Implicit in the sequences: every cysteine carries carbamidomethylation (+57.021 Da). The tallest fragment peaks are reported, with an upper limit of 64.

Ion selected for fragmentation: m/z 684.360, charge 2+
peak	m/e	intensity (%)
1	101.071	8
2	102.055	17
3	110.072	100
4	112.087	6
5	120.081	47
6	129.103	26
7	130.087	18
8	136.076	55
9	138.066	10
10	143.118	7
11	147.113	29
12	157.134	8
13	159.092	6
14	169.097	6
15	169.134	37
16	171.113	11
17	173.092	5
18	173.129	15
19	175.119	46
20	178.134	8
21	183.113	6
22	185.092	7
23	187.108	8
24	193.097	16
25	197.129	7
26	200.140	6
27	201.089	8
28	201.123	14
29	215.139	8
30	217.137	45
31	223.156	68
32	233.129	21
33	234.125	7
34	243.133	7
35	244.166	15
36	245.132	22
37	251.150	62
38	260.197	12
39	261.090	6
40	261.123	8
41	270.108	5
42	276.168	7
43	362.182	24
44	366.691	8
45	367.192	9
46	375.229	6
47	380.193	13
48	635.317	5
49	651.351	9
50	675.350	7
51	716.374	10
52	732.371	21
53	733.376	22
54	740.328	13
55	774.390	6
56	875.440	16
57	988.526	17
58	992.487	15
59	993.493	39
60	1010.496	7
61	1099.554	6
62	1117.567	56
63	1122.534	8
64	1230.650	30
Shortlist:
* HLEITNWLGER, 99%
PTMs: none | Theoretical neutral mass: 1366.6993 Da | Matched intensity: 41% | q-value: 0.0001 | Measured neutral mass: 1366.705 Da
Peak assignments:
  110.072 imm. H
  223.156 a2
  251.150 b2
  1117.567 y9
  175.119 y1
  1230.650 y10
  362.182 b3-H2O
  102.055 imm. E
  988.526 y8
  875.440 y7
  380.193 b3
  675.350 p-H2O^2
  159.092 imm. W
  112.087 imm. R-NH3
  774.390 y6
  1099.554 y9-H2O

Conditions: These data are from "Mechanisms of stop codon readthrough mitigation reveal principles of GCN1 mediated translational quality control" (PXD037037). The study's record names Caenorhabditis elegans and Homo sapiens. enzyme=trypsin. Acquisition: HCD on Q Exactive HF.